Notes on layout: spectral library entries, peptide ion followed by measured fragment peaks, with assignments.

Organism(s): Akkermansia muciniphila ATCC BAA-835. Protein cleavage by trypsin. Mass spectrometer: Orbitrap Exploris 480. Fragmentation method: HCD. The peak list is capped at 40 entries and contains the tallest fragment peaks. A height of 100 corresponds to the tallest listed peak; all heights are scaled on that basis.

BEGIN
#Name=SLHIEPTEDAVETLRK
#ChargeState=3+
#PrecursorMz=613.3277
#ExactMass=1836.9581
m/z	RA	label
1258.666	7	y11
1093.517	29	b10
1060.562	9	y9
1022.482	25	b9
931.522	22	y8
894.415	17
893.402	9
819.428	8	y14²⁺
816.494	19	y7
778.411	10	b7
760.399	10	b7-H2O
750.896	8	y13²⁺
745.458	43	y6
694.355	8	y12²⁺
685.350	16	y12-H2O²⁺
646.388	100	y5
629.836	34	y11²⁺
628.380	9	y5-H2O
580.309	44	b5
562.266	8
547.270	10
546.621	33	y14³⁺
518.292	9
517.346	38	y4
511.743	21	b9²⁺
502.736	8	b9-H2O²⁺
466.265	8	y8²⁺
451.267	15	b4
445.225	9	b8-H2O²⁺
443.177	11	int PTED
416.299	8	y3
408.751	12	y7²⁺
373.232	16	y6²⁺
338.182	38	b3
320.172	10	b3-H2O
314.694	8	y5-H2O²⁺
207.113	8
173.129	10	a2
110.071	19	H immonium
102.055	15	E immonium
END
Posterior probability: 99%